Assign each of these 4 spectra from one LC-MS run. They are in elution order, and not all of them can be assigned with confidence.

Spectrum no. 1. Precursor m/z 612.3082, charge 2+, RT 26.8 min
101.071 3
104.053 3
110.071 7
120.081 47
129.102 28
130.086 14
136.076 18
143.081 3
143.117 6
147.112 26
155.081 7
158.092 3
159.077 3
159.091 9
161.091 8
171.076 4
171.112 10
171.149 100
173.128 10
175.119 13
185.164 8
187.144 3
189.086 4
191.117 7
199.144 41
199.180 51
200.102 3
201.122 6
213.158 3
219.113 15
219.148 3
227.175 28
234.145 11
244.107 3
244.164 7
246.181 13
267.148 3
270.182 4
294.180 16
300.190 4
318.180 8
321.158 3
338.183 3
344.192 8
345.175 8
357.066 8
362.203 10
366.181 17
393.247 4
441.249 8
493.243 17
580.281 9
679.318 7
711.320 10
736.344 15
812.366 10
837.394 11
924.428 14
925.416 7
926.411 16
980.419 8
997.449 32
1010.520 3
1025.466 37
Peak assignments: none made
Ranked matches: unidentified
Observed mass: 1222.602 Da

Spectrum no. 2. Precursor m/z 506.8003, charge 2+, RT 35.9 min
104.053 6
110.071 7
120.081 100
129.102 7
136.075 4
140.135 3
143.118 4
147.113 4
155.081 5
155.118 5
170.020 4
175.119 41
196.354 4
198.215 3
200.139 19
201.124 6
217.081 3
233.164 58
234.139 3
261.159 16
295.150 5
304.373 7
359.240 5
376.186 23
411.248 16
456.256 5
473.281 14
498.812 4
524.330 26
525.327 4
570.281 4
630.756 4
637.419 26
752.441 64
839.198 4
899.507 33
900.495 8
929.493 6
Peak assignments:
175.12	y1
411.25	y3
524.33	y4
637.42	y5
752.44	y6
899.51	y7
261.16	b2
376.19	b3
295.15	y2-NH3
233.16	a2
110.07	Imm-H
120.08	Imm-F
Ranked matches: {"IFDIIVHR": "95%"}
Modified residues: none
Elemental formula: C48H77N13O11
Share of listed intensity explained: 74%
Observed mass: 1011.586 Da
Residues whose order the peaks leave open: V6-H7

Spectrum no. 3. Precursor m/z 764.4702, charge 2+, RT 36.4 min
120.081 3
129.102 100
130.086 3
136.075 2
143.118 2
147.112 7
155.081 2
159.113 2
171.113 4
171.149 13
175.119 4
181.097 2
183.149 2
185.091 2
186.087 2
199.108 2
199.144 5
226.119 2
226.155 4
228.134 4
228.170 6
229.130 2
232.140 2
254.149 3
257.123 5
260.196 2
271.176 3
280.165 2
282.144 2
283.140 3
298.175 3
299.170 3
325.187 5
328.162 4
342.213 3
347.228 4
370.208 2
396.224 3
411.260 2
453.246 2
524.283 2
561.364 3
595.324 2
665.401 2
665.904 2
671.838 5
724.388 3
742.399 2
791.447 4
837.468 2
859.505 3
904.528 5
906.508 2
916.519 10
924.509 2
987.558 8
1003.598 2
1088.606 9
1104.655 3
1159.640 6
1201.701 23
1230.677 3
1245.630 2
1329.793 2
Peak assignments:
147.11	y1
260.20	y2
347.23	y3
561.36	y5
791.45	y7
396.22	y7++
904.53	y8
1003.60	y9
1104.66	y10
1201.70	y11
1329.79	y12
665.40	y12++
199.14	b2
129.10	y1-H2O
130.09	y1-NH3
411.26	b8-NH3++
171.15	a2
280.17	internal-PTV-H2O
298.18	internal-PTV
665.90	y12++ M+1
Ranked matches: {"VVKPTVLTETLSIK": "99%"}
Modified residues: none
Elemental formula: C70H126N16O21
Share of listed intensity explained: 57%
Observed mass: 1526.926 Da
Residues whose order the peaks leave open: T8-E9, T10-L11

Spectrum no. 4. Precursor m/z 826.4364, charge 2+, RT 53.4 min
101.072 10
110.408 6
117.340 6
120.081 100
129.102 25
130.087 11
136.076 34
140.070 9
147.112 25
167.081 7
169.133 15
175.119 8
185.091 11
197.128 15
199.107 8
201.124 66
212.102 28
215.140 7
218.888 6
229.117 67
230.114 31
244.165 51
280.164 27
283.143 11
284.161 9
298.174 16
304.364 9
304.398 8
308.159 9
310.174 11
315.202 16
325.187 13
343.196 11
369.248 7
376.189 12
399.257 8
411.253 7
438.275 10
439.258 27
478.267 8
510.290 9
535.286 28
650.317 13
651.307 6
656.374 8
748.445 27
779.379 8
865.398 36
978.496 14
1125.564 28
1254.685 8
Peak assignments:
147.11	y1
244.17	y2
315.20	y3
478.27	y4
535.29	y5
650.32	y6
865.40	y9
978.50	y10
1125.56	y11
230.11	b2
343.20	b3
129.10	y1-H2O
130.09	y1-NH3
298.17	y3-NH3
212.10	b2-H2O
325.19	b3-H2O
438.28	b4-H2O
439.26	b4-NH3
510.29	b5-NH3
656.37	b6-H2O
101.07	a1
197.13	internal-TL-H2O
201.12	internal-LS
215.14	internal-TL
399.26	internal-TLLA
120.08	Imm-F
136.08	Imm-Y
Ranked matches: {"QTLLAFLSGADGYAPK": "99%"}
Modified residues: none
Elemental formula: C76H118N18O23
Share of listed intensity explained: 68%
Observed mass: 1650.858 Da
Residues whose order the peaks leave open: Q1-T2, L4-A5, S8-A10

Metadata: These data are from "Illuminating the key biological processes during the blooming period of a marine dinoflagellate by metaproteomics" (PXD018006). The sample was sourced from Prorocentrum donghaiense. The sample: material: cells (field phytoplankton); setting: coastal sea, dinoflagellate bloom area; extract: tryptic peptides, high-pH reversed-phase fraction. The enzyme used for digestion was trypsin. The fragmentation method was HCD, and the measurements were made on Q Exactive HF.